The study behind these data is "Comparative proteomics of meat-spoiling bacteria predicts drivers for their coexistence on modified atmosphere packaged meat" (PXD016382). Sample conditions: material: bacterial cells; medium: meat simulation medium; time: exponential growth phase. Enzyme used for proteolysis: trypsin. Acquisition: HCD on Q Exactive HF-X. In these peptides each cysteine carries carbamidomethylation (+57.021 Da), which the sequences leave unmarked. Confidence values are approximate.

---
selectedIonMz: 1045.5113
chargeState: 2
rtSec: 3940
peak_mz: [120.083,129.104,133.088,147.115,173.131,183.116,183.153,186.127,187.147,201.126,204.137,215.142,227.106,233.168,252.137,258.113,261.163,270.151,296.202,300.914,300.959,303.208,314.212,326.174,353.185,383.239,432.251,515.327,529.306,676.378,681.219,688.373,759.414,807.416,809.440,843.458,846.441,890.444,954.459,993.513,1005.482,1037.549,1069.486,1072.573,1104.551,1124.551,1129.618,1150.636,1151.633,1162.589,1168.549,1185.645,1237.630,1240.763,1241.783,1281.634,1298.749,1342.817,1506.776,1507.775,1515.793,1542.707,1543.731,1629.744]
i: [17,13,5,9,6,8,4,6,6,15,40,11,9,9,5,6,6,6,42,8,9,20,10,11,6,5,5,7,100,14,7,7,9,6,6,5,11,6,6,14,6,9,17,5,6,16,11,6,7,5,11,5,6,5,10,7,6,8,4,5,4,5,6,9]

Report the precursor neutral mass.
Mass (neutral) 2089.008 Da, computed as (m/z − 1.00728) × 2.

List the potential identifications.
VTIFSTCLVDM[+15.9949]MFPEVGK, 85%; alternatively VTIFSTCLVDMM[+15.9949]FPEVGK, 5%
The fragments leave the site open.

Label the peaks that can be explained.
{"120.08": "immonium F", "129.10": "y(1)-H2O", "147.12": "y(1)", "173.13": "a(2)", "183.12": "b(2)-H2O", "186.13": "y(2)-H2O", "187.15": "internal TI-CO", "201.13": "b(2)", "204.14": "y(2)", "215.14": "internal TI", "227.11": "internal PE", "296.20": "b(3)-H2O", "303.21": "y(3)", "314.21": "b(3)", "326.17": "internal PEV", "432.25": "y(4)", "529.31": "y(5)", "676.38": "y(6)", "807.42": "y(7)", "954.46": "y(8)", "1005.48": "y(9)-CH4SO", "1069.49": "y(9)", "1104.55": "y(10)-CH4SO", "1168.55": "y(10)", "1281.63": "y(11)", "1542.71": "y(13)", "1543.73": "b(13)-H2O", "1629.74": "y(14)"}
Probably co-isolated: FIHFGQLTQLITNDPTAIMFSAGNEQLK, charge 3, m/z 1045.56; its peaks: b(2) 261.16, y(6) 688.37, y(7) 759.41, b(7) 843.46, y(8) 846.44, y(9) 993.51, b(9) 1072.57, y(10) 1124.55, b(11) 1298.75, y(14) 1506.78